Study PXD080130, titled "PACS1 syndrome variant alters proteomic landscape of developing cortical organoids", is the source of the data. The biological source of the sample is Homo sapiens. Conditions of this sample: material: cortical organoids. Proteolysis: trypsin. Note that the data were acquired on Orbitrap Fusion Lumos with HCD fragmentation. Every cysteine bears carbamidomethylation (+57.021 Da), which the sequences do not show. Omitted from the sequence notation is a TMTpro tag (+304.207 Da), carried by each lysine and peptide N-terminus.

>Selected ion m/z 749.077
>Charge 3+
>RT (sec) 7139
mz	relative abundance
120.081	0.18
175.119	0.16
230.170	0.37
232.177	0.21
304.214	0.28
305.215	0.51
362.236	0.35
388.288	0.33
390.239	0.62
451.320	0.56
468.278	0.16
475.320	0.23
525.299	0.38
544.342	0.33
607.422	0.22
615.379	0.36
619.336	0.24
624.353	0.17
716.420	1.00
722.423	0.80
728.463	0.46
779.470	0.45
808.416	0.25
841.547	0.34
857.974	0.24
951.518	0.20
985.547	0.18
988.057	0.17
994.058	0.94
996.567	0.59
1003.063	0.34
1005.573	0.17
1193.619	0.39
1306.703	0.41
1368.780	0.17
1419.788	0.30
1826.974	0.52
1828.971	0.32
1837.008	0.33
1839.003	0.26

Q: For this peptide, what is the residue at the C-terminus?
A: The residue is lysine (K).

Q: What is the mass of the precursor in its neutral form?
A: 2244.209 Da, calculated as (m/z − 1.00728) × 3.

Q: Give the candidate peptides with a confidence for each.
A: GIS(+79.97)ALLLNQGDGDRK (firm)

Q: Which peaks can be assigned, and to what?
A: y2++ (304.214); tag ion (305.215); b1+ (362.236); y4++ (390.239); y1+ (451.320); b2+ (475.320); b3-H3PO4+ (544.342); y2+ (607.422); b4-H3PO4+ (615.379); precursor-H3PO4+++ (716.420); b5-H3PO4+ (728.463); y4+ (779.470); b6-H3PO4+ (841.547); y6+ (951.518); y8+ (1193.619); y9+ (1306.703); b11-H3PO4+ (1368.780); y10+ (1419.788)

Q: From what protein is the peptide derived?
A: Sodium/calcium exchanger 2 (SLC8A2, Q9UPR5), residues 620 to 634.

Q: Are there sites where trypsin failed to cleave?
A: 1 skipped, after R14.

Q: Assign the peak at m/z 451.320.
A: Assignment for m/z 451.320: y1+, i.e. the last residue (K), charge 1+.

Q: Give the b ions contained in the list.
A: b1 and b2.